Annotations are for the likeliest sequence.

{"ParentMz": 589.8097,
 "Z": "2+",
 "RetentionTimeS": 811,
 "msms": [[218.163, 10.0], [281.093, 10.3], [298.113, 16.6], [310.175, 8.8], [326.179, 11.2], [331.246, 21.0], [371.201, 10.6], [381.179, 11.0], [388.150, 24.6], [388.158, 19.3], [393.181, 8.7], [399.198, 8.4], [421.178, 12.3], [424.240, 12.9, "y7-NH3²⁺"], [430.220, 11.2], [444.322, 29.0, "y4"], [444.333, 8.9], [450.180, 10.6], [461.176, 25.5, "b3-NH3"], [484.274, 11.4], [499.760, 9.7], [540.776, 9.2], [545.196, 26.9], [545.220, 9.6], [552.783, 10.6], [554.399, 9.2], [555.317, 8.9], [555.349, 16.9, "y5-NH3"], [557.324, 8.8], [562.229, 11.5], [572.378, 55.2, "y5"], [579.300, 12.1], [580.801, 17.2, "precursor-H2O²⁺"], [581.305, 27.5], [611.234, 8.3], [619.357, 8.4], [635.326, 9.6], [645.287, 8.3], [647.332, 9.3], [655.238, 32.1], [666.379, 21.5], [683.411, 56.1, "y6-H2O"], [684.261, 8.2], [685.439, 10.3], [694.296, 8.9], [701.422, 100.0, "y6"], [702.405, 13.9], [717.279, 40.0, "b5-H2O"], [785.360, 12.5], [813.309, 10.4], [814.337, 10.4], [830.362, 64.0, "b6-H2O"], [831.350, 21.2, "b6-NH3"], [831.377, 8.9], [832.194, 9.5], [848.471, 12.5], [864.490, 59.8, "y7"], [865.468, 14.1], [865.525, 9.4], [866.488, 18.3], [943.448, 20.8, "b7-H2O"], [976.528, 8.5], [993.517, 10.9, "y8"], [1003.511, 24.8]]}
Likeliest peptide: (cam)-QEYEQLIAK (favoured, 70%); else QE(cam)YEQLIAK (outside chance, 20%)
The doubt is over which residue is modified.
From protein: Keratin, type I cytoskeletal 9 (KRT9, P35527); Position in protein: 328-336; Measured neutral mass: 1177.605 Da

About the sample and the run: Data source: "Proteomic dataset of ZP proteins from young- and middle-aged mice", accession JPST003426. Source species: Mus musculus. Conditions of this sample: material: zona pellucida from MII oocytes. Proteins were digested with trypsin.